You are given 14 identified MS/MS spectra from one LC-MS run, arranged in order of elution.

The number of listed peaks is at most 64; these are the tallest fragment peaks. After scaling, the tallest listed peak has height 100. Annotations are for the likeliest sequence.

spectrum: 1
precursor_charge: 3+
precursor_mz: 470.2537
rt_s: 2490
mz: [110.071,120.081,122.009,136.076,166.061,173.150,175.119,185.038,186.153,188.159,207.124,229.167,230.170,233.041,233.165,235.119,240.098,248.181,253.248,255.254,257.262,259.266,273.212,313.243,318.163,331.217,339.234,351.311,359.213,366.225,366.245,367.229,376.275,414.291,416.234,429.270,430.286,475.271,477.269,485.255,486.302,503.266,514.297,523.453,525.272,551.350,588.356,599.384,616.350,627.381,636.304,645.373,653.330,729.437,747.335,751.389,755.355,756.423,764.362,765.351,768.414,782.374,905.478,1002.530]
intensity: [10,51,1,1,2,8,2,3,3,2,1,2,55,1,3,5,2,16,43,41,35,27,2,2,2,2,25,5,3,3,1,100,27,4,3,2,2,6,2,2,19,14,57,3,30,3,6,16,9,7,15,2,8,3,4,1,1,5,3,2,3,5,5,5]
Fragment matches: y(1) = 376.275; y(2) = 525.272; y(3) = 653.330; y(4) = 782.374; b(1) = 367.229; b(2) = 514.297; b(3) = 627.381; b(4) = 756.423; y(3)-17 = 636.304; y(4)-18 = 764.362; y(4)-17 = 765.351; a(1) = 339.234; a(2) = 486.302; a(3) = 599.384; imm(H) = 110.071; imm(F) = 120.081; whole tag = 230.170
Ranking:
1. [+229.1629]-HFIEQC[+45.9877]K[+229.1629] (confidence 90%)
Organism: Pisum sativum

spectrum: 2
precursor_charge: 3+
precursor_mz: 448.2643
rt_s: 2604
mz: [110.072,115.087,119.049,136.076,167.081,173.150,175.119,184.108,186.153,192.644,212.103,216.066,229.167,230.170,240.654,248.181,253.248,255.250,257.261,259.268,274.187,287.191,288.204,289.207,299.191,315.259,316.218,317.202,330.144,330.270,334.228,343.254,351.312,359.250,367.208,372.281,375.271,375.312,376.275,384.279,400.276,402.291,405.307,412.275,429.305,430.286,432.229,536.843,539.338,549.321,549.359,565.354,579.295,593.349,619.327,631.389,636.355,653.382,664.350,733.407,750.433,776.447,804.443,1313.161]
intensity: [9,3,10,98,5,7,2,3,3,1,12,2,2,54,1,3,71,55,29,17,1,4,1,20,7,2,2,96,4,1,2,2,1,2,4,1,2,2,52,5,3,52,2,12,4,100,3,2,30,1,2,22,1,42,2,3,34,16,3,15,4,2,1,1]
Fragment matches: y(1) = 376.275; y(2) = 539.338; y(3) = 653.382; y(4) = 750.433; b(1) = 317.202; b(2) = 430.286; b(3) = 593.349; b(5) = 804.443; y(1)-17 = 359.250; y(3)-17 = 636.355; y(4)-17 = 733.407; y(4)-17^2 = 367.208; b(2)-18 = 412.275; a(1) = 289.207; a(2) = 402.291; a(3) = 565.354; a(5) = 776.447; int PN-28 = 184.108; int PN = 212.103; imm(Y) = 136.076; whole tag = 230.170
Ranking:
1. [TMT6plex]-SIYPNYK[TMT6plex] (confidence 99%)
Monoisotopic mass: 1341.7698 Da
Organism: Pisum sativum

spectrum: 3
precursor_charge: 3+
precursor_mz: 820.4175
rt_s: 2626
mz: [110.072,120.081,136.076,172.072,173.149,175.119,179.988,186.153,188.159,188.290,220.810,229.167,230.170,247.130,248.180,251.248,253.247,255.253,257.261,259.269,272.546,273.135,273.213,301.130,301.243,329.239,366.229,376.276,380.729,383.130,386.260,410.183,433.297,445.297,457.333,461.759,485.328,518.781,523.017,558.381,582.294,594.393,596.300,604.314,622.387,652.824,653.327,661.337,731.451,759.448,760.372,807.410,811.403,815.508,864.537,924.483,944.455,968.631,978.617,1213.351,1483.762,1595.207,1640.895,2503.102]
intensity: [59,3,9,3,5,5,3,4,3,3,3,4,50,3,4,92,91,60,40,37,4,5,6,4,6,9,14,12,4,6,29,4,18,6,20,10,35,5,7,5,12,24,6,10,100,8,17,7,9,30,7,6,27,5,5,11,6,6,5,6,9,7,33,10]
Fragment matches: y(1) = 376.276; y(2) = 433.297; y(3) = 582.294; y(4) = 653.327; y(6) = 811.403; y(7) = 924.483; b(1) = 329.239; b(2) = 386.260; b(3) = 485.328; b(4) = 622.387; b(5) = 759.448; b(6)^2 = 461.759; b(7)^2 = 518.781; b(9)^2 = 604.314; b(10)^2 = 661.337; y(13)-18^2 = 760.372; b(10)-17^2 = 652.824; a(1) = 301.243; a(3) = 457.333; a(4) = 594.393; a(5) = 731.451; int NG = 172.072; int HY-28 = 273.135; int HY = 301.130; imm(H) = 110.072; imm(Y) = 136.076; whole tag = 230.170
Ranking:
1. [+229.1629]-VGVHHYNGNNVDLGTAC[+45.9877]GK[+229.1629] (confidence 90%)

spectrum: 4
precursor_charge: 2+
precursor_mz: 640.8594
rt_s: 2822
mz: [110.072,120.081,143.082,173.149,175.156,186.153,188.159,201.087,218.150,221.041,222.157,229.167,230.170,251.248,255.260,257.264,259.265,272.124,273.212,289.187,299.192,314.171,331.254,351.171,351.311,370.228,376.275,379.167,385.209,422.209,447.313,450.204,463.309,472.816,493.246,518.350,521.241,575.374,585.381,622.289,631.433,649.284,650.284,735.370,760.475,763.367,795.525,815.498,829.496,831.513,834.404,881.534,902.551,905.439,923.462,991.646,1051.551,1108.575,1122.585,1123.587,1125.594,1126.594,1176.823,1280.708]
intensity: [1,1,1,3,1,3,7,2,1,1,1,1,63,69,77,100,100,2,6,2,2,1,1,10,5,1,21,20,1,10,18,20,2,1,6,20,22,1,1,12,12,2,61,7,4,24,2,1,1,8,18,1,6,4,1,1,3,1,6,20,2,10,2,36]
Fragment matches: y(1) = 376.275; y(2) = 447.313; y(3) = 518.350; y(4) = 631.433; y(5) = 760.475; y(6) = 831.513; y(7) = 902.551; b(1) = 379.167; b(2) = 450.204; b(3) = 521.241; b(4) = 650.284; b(5) = 763.367; b(6) = 834.404; b(7) = 905.439; a(1) = 351.171; a(2) = 422.209; a(3) = 493.246; a(4) = 622.289; a(5) = 735.370; parent = 1280.708; int AAE = 272.124; int AEI = 314.171; int AAEI = 385.209; whole tag = 230.170
Ranking:
1. [+229.1629]-C[+45.9877]AAEIAAK[+229.1629] (confidence 90%)

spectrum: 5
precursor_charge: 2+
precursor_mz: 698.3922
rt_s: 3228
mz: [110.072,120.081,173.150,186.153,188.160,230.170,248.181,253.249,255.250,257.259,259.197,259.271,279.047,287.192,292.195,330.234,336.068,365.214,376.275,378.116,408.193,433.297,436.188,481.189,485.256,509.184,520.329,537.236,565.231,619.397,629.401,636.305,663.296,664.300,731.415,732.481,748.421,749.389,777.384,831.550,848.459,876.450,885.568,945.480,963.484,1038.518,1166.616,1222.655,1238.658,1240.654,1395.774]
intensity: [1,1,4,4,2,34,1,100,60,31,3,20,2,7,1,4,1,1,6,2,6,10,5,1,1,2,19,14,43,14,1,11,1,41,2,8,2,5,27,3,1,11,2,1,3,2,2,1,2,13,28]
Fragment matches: y(1) = 376.275; y(2) = 433.297; y(3) = 520.329; y(4) = 619.397; y(5) = 732.481; y(6) = 831.550; b(1) = 287.192; b(2) = 436.188; b(3) = 565.231; b(4) = 664.300; b(5) = 777.384; b(6) = 876.450; b(7) = 963.484; b(7)-18 = 945.480; a(1) = 259.197; a(2) = 408.193; a(3) = 537.236; a(4) = 636.305; a(5) = 749.389; a(6) = 848.459; parent = 1395.774; int C[+45.9877]EV = 378.116; whole tag = 230.170
Ranking:
1. [+229.1629]-GC[+45.9877]EVIVSGK[+229.1629] (confidence 90%)

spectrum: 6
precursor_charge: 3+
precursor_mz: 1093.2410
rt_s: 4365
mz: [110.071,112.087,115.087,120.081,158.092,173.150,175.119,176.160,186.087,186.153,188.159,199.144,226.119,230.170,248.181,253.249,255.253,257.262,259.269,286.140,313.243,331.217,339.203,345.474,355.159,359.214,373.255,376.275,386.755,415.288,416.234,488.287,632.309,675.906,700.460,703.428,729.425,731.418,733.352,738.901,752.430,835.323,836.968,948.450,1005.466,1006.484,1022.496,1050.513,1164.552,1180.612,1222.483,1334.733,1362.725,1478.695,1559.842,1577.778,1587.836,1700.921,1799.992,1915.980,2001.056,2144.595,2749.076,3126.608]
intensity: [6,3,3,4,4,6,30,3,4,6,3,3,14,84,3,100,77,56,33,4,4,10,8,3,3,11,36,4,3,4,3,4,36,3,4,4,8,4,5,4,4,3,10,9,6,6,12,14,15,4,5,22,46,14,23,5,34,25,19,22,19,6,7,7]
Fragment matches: y(1) = 175.119; y(3) = 373.255; y(4) = 488.287; y(7) = 729.425; y(10) = 1050.513; y(11) = 1164.552; y(14) = 1478.695; y(15) = 1577.778; y(18) = 1915.980; b(1) = 359.214; b(2) = 416.234; b(4) = 632.309; b(5) = 733.352; b(7) = 948.450; b(8) = 1005.466; b(9) = 1362.725; b(11) = 1587.836; b(12) = 1700.921; b(13) = 1799.992; b(15) = 2001.056; y(1)-17 = 158.092; a(1) = 331.217; a(9) = 1334.733; a(11) = 1559.842; int VAD = 286.140; int PQL = 339.203; imm(R-17) = 112.087; whole tag = 230.170
Ranking:
1. [+229.1629]-EGTDTSQGK[+229.1629]PQLVSNINAC[+45.9877]TAVADVVR (confidence 90%)
Organism: Pisum sativum

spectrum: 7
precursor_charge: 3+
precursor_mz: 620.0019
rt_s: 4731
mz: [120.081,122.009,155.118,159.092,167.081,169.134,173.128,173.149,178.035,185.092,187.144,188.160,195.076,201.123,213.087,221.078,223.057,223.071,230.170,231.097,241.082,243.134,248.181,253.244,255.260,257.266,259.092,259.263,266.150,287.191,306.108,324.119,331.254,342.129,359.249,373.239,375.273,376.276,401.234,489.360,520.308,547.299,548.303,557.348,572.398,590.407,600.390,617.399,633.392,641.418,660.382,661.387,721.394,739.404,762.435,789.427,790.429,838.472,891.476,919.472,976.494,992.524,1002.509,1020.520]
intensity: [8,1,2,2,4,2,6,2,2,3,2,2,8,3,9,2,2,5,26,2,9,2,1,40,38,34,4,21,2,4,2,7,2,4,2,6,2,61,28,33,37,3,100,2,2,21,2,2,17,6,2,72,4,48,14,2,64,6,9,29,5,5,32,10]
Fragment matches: y(1) = 376.276; y(2) = 489.360; y(3) = 590.407; y(4) = 739.404; y(5) = 838.472; b(1) = 287.191; b(2) = 401.234; b(3) = 548.303; b(4) = 661.387; b(5) = 790.429; b(6) = 919.472; b(7) = 1020.520; y(1)-17 = 359.249; y(3)-18 = 572.398; y(4)-18 = 721.394; b(7)-18 = 1002.509; a(2) = 373.239; a(3) = 520.308; a(4) = 633.392; a(5) = 762.435; a(6) = 891.476; a(7) = 992.524; int TV-28 = 173.128; int TV = 201.123; int ET-18 = 213.087; int ET = 231.097; int EE-18 = 241.082; int LE = 243.134; int EE = 259.092; imm(F) = 120.081; whole tag = 230.170
Ranking:
1. [+229.1629]-GNFLEETVC[+45.9877]TLK[+229.1629] (confidence 90%)
Organism: Pisum sativum

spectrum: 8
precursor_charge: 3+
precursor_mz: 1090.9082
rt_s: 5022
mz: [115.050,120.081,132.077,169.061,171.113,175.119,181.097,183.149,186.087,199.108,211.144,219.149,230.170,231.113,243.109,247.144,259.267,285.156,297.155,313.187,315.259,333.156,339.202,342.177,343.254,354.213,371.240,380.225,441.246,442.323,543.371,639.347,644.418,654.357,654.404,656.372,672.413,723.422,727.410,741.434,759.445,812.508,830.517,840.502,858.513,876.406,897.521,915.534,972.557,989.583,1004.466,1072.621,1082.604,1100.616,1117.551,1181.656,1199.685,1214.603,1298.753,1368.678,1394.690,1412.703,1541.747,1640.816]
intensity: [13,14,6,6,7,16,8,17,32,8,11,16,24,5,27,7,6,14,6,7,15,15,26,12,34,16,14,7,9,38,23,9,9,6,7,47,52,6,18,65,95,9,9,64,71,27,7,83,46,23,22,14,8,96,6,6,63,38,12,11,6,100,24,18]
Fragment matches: y(1) = 175.119; y(3) = 371.240; y(6) = 656.372; y(7) = 727.410; y(8) = 876.406; y(9) = 1004.466; y(10) = 1117.551; y(11) = 1214.603; y(13) = 1412.703; y(14) = 1541.747; y(15) = 1640.816; b(1) = 343.254; b(2) = 442.323; b(3) = 543.371; b(4) = 672.413; b(5) = 759.445; b(6) = 858.513; b(7) = 915.534; b(8) = 972.557; b(9) = 1100.616; b(10) = 1199.685; b(11) = 1298.753; y(3)-17 = 354.213; y(4)-17 = 441.246; y(6)-17 = 639.347; y(13)-18 = 1394.690; b(4)-18 = 654.404; b(5)-18 = 741.434; b(6)-18 = 840.502; b(7)-18 = 897.521; b(9)-18 = 1082.604; a(1) = 315.259; a(4) = 644.418; a(6) = 830.517; a(9) = 1072.621; int GG = 115.050; int PT-28 = 171.113; int PT-18 = 181.097; int PL-28 = 183.149; int GQ = 186.087; int PT = 199.108; int PL = 211.144; int FV-28 = 219.149; int GGQ = 243.109; int FV = 247.144; int GQV = 285.156; int GQF = 333.156; int PLQ = 339.202; int VGGQ = 342.177; imm(F) = 120.081; whole tag = 230.170
Ranking:
1. [+229.1629]-IVTESVGGQVVGQFVEPTPLQC[+45.9877]APTSPVR (confidence 90%)
Organism: Pisum sativum

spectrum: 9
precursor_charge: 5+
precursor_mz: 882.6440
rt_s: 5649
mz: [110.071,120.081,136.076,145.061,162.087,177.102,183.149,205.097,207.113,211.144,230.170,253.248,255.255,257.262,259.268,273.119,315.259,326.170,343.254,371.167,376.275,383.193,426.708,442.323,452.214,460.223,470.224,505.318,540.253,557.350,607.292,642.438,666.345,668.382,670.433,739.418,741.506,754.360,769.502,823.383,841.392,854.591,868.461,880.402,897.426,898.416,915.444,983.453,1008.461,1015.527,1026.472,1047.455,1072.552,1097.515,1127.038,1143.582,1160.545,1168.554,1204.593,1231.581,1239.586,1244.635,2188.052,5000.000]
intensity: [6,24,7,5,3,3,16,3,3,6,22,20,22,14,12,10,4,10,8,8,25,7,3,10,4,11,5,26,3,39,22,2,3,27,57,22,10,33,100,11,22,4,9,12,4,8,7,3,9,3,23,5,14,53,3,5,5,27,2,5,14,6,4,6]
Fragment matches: y(1) = 376.275; y(2) = 505.318; y(3) = 668.382; y(4) = 739.418; y(5) = 868.461; y(6) = 1015.527; y(7) = 1072.552; y(8) = 1143.582; y(9) = 1244.635; b(2) = 460.223; b(3) = 607.292; b(4) = 754.360; b(5) = 841.392; b(6) = 898.416; b(7) = 1026.472; b(8) = 1097.515; b(9) = 1168.554; b(10) = 1239.586; b(5)-18 = 823.383; b(6)-18 = 880.402; b(7)-18 = 1008.461; b(20)-64 = 2188.052; int SG = 145.061; int GF-28 = 177.102; int IP-28 = 183.149; int GF = 205.097; int IP = 211.144; int SGQ = 273.119; int PID = 326.170; int PIDG = 383.193; int PIDGS = 470.224; imm(H) = 110.071; imm(F) = 120.081; imm(Y) = 136.076; whole tag = 230.170
Ranking:
1. [TMT6plex]-DDFFSGQAAALAGGTTM[Oxidation]HIDFAIPIDGSLTAGFEAYEK[TMT6plex] (confidence 90%)
Monoisotopic mass: 4408.1615 Da

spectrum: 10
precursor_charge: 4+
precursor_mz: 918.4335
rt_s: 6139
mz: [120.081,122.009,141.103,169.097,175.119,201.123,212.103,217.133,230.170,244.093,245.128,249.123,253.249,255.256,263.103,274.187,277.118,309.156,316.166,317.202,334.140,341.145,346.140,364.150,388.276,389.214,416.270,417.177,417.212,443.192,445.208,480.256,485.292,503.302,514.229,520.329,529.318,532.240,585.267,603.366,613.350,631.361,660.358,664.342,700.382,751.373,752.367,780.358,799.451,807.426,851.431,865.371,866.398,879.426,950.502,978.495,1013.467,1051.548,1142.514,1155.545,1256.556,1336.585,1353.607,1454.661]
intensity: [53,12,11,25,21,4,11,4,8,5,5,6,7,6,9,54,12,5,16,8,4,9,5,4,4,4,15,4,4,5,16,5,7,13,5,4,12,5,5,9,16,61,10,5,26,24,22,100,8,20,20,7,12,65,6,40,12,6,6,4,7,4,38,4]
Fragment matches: y(1) = 175.119; y(2) = 274.187; y(3) = 389.214; y(5) = 664.342; y(6) = 751.373; y(7) = 866.398; y(8) = 1013.467; y(9) = 1142.514; y(10) = 1256.556; y(11) = 1353.607; y(12) = 1454.661; b(1) = 317.202; b(2) = 416.270; b(3) = 503.302; b(4) = 631.361; b(5) = 780.358; b(6) = 879.426; b(7) = 978.495; y(11)-17 = 1336.585; b(3)-18 = 485.292; b(4)-18 = 613.350; a(2) = 388.276; a(4) = 603.366; a(5) = 752.367; a(6) = 851.431; a(7) = 950.502; int PA-28 = 141.103; int PA = 169.097; int PN = 212.103; int NE = 244.093; int FT = 249.123; int FD = 263.103; int FE = 277.118; int PAF = 316.166; int AFD = 334.140; int PNE = 341.145; int FES-18 = 346.140; int FES = 364.150; int PAFE = 445.208; int PAFES = 532.240; imm(F) = 120.081; whole tag = 230.170
Ranking:
1. [+229.1629]-SVSQC[+45.9877]VVPAFESAFDLNFTPNEFDSFQDVR (confidence 90%)

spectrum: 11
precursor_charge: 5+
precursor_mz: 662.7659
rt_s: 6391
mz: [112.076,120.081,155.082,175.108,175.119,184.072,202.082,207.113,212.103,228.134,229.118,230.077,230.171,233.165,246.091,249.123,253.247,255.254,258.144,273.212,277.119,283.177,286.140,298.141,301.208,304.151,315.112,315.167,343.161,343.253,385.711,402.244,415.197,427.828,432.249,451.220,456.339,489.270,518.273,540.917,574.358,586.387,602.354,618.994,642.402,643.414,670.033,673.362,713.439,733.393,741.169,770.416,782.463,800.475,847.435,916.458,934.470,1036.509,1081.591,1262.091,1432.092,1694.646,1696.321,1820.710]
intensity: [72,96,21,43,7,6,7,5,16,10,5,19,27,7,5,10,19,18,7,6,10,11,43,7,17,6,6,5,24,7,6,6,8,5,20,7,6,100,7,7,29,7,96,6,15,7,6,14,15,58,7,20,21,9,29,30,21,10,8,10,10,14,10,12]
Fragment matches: y(1) = 175.119; y(3) = 402.244; y(6) = 673.362; y(7) = 770.416; y(7)^2 = 385.711; b(1) = 343.253; b(2) = 456.339; b(4) = 642.402; b(5) = 713.439; b(6) = 800.475; b(6)-18 = 782.463; imm(F) = 120.081; whole tag = 230.171
Ranking:
1. [TMT6plex]-IIADASVSDIANTAFDLVALPGGVPGVDNLR (confidence 90%)
Monoisotopic mass: 3308.7819 Da
Organism: Pisum sativum

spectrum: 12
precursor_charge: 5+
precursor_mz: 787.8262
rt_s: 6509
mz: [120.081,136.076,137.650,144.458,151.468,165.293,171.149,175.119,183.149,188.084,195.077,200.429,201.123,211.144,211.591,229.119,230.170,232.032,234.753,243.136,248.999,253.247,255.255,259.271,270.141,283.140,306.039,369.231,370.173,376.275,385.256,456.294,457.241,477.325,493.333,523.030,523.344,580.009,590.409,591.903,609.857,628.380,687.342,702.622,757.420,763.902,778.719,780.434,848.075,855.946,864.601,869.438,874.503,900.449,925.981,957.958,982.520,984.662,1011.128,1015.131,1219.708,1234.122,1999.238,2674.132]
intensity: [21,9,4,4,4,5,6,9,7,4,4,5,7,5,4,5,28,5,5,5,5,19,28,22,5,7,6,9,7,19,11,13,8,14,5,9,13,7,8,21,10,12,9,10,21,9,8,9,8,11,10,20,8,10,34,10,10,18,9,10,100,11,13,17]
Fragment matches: y(1) = 175.119; y(3) = 385.256; y(4) = 456.294; y(6) = 628.380; y(7) = 757.420; b(7) = 1219.708; b(12)^2 = 869.438; b(13)^2 = 925.981; b(14)^2 = 982.520; int PGQ = 283.140; int PGQS = 370.173; imm(F) = 120.081; whole tag = 230.170
Ranking:
1. [+229.1629]-AIEGDFK[+229.1629]PGQSC[+45.9877]LIIEDLVTSGTSVLETAAPLR (confidence 90%)
Organism: Pisum sativum

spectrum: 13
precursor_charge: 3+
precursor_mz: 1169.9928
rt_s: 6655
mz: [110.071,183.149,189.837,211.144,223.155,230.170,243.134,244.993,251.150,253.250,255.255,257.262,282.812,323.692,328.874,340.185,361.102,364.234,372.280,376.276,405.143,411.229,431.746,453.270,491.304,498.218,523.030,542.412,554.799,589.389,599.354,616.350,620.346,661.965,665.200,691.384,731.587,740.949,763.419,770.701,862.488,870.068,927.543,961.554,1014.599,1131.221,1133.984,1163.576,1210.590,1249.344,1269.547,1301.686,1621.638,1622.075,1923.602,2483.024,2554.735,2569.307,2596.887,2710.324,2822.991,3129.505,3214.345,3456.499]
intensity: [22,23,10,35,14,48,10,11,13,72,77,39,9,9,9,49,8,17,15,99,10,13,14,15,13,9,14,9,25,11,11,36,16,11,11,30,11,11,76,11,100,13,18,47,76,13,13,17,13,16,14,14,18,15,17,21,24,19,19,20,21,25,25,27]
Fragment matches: y(1) = 376.276; y(2) = 491.304; y(3) = 620.346; y(4) = 691.384; y(7) = 1014.599; b(4) = 616.350; b(5) = 763.419; b(6) = 862.488; b(7) = 961.554; b(11)-64 = 1301.686; a(2) = 372.280; int EPL = 340.185; int LLH = 364.234; int M[Oxidation]AAD = 405.143; int PLEI = 453.270; imm(H) = 110.071; whole tag = 230.170
Ranking:
1. [TMT6plex]-GISEFVVM[Oxidation]AADAEPLEILLHLPLLAEDK[TMT6plex] (confidence 90%)
Monoisotopic mass: 3506.9352 Da

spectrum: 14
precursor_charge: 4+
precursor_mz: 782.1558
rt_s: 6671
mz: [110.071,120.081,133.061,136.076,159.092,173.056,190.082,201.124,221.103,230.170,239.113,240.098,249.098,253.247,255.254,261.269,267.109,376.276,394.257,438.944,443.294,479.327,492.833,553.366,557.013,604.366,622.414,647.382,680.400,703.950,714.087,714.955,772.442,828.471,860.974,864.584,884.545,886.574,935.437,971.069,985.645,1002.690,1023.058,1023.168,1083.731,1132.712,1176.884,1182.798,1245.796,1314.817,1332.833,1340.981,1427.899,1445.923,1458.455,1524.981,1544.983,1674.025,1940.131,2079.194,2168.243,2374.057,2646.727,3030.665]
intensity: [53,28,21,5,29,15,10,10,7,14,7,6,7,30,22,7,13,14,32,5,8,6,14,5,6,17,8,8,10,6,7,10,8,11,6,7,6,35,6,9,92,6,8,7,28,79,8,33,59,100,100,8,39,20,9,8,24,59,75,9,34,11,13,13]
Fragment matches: y(1) = 133.061; y(2) = 190.082; b(3)^2 = 394.257; b(4) = 886.574; b(5) = 985.645; b(6) = 1132.712; b(7) = 1245.796; b(8) = 1332.833; b(9) = 1445.923; b(10) = 1544.983; b(11) = 1674.025; b(12)^3 = 604.366; b(13) = 1940.131; b(13)^3 = 647.382; b(14)^3 = 680.400; b(15) = 2168.243; b(16)^3 = 772.442; y(2)-17 = 173.056; b(8)-18 = 1314.817; b(9)-18 = 1427.899; b(9)-17^2 = 714.955; int LS = 201.124; int EH-28 = 239.113; int EH-18 = 249.098; int EH = 267.109; imm(H) = 110.071; imm(F) = 120.081; imm(W) = 159.092; whole tag = 230.170
Ranking:
1. [TMT6plex]-K[TMT6plex]AEVVFLSIVEHEVEFWNM[Oxidation]SSGN (confidence 99%)
Monoisotopic mass: 3124.5945 Da
Organism: Pisum sativum

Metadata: Taxon: Lathyrus oleraceus subsp. oleraceus. Conditions of this sample: material: seed protein isolate. Digested with trypsin. Data were collected on Q Exactive.